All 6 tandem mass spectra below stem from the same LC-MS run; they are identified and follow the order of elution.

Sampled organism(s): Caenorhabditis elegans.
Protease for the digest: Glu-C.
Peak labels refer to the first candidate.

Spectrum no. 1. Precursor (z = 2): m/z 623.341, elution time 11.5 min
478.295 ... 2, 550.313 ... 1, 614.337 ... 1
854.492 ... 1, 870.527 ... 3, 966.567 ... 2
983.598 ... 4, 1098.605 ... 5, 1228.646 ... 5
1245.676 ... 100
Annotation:
parent-H2O++ 614.337
b8 870.527
b9-NH3 966.567
b9 983.598
b10 1098.605
parent 1245.676
Candidate sequences:
1. KQRAVVTSIDE (high, 90%)

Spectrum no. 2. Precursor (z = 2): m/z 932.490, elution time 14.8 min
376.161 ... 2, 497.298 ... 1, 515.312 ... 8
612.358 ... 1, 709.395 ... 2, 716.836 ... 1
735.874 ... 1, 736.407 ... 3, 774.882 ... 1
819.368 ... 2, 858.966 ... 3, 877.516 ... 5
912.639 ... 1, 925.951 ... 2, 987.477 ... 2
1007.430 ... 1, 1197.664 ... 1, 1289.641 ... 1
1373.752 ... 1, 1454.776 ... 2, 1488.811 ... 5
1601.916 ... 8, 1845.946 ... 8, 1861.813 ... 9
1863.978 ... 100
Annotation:
b5 515.312
b15++ 709.395
b16-NH3++ 736.407
y8 819.368
b18++ 858.966
b9 877.516
y10 987.477
b16 1488.811
b17 1601.916
parent 1863.978
Candidate sequences:
1. KVLSSPPPAPAPTSSAIDE (high, 90%)

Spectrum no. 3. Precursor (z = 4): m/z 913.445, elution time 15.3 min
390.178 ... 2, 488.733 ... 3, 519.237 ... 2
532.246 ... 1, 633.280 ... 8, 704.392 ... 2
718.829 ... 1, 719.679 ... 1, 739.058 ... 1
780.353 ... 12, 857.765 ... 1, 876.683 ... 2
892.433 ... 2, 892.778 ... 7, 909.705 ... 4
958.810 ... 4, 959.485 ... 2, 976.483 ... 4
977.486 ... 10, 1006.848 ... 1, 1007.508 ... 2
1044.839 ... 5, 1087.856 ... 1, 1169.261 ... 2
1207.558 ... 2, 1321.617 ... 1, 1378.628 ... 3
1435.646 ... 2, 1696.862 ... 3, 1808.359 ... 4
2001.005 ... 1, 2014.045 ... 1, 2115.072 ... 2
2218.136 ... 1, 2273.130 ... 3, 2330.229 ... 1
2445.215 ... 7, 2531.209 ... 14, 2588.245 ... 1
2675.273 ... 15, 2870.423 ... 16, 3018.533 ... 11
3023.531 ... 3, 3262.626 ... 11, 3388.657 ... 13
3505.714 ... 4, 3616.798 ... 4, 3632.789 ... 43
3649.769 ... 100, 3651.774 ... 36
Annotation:
y8++ 488.733
y4 519.237
y9++ 532.246
y5 633.280
b13++ 704.392
y6 780.353
b26+++ 892.433
y8 976.483
b29+++ 1006.848
b18++ 1007.508
b30+++ 1044.839
b31+++ 1087.856
y11 1207.558
y12 1321.617
y13 1378.628
y14 1435.646
b18 2014.045
b19 2115.072
b21 2273.130
b24 2531.209
b25 2588.245
b26 2675.273
b29 3018.533
Candidate sequences:
1. SKGKITYLKGEAMQYDLSTTGGNSGSPVFNEKNE (high, 90%)

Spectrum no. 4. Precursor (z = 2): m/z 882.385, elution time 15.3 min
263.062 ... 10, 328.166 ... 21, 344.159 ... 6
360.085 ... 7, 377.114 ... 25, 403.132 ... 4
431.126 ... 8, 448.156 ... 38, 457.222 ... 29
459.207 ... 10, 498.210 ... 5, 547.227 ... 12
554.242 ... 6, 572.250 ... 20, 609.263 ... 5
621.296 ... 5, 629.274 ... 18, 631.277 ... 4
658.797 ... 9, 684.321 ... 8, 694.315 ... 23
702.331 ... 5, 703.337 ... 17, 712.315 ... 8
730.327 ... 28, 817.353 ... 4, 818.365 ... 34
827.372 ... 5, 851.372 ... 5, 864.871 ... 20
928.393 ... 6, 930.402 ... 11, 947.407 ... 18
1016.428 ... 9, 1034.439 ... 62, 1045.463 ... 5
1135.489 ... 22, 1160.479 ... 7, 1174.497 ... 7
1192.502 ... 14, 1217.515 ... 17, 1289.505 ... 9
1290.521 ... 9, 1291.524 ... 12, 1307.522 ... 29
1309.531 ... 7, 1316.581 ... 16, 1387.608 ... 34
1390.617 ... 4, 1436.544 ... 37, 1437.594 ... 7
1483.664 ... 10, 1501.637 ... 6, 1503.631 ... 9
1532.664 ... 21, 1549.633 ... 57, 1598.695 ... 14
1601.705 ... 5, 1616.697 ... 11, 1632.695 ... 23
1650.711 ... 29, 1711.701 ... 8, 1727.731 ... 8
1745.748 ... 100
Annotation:
y4 448.156
b4 457.222
internal TLED 459.207
y5 547.227
b5-H2O 554.242
b5 572.250
b11++ 609.263
b6 629.274
b12++ 658.797
b13++ 694.315
a7 702.331
y6 703.337
b7-H2O 712.315
b7 730.327
b8 817.353
y7 818.365
b9-H2O 928.393
y8 947.407
y9-H2O 1016.428
y9 1034.439
y10 1135.489
y11-H2O 1174.497
y11 1192.502
b11 1217.515
y12-H2O 1289.505
y12-NH3 1290.521
y12-NH3 isotope 1291.524
y12 1307.522
b12 1316.581
b13 1387.608
y13 1436.544
b14-H2O 1483.664
b14 1501.637
y14-NH3 1532.664
y14 1549.633
b15-H2O 1598.695
b15 1616.697
y15-H2O 1632.695
y15 1650.711
Candidate sequences:
1. [Acetyl]-ATLEDGTSEDRVANDE (very high, 99%)

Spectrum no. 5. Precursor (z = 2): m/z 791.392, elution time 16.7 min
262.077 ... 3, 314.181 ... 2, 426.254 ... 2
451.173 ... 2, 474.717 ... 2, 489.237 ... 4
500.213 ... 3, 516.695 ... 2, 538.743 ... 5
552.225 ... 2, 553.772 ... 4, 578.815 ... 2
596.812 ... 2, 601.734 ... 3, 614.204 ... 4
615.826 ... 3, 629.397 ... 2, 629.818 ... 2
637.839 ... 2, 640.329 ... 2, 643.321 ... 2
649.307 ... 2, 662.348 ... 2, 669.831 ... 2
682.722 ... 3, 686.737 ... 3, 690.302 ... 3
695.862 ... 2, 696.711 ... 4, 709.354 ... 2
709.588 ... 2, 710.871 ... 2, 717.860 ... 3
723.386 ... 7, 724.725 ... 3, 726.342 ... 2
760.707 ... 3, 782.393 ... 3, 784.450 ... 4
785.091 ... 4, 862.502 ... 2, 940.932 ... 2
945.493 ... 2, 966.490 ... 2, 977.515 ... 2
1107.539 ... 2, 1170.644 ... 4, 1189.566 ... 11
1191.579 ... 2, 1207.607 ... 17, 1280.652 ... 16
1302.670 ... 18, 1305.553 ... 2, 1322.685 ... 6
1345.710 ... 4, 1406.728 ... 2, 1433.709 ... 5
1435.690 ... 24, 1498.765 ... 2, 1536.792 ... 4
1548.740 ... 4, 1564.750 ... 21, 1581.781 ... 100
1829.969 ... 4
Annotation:
b10++ 553.772
b13-NH3++ 709.354
b13++ 717.860
y13-NH3++ 726.342
parent-H2O++ 782.393
b9 977.515
b11-H2O 1189.566
b11 1207.607
b12-H2O 1302.670
parent 1581.781
Candidate sequences:
1. IQAIHADLDETLNE (high, 90%)

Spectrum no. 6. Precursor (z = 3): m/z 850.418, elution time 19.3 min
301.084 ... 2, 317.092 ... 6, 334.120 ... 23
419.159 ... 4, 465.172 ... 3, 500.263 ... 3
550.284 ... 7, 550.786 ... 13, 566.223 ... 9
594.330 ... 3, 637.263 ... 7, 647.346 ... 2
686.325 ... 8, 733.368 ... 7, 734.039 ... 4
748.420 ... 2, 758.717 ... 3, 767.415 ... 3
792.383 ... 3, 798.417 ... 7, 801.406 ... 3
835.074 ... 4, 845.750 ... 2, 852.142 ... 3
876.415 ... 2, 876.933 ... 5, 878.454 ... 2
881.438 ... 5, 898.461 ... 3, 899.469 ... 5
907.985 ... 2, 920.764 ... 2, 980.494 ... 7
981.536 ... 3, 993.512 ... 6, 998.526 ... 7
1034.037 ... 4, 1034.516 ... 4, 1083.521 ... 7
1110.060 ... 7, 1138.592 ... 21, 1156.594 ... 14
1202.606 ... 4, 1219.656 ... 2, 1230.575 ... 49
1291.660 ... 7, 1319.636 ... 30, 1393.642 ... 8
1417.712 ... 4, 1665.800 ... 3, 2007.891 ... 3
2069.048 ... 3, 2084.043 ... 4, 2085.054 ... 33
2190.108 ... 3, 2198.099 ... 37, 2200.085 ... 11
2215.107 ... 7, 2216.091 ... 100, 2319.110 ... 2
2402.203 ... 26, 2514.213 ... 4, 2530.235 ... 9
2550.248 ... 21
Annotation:
y3 465.172
y4 566.223
y5 637.263
b7 798.417
y16++ 876.415
b8-H2O 881.438
b17-H2O++ 898.461
b8 899.469
b9 998.526
b20-H2O++ 1034.037
b20-NH3++ 1034.516
b11-H2O 1138.592
b11 1156.594
y11 1230.575
a12 1291.660
b12 1319.636
y12 1393.642
b20 2085.054
b21-H2O 2198.099
b21 2216.091
b22 2402.203
Candidate sequences:
1. TQVNQNITVTGYPGDKPVATMWE (high, 90%)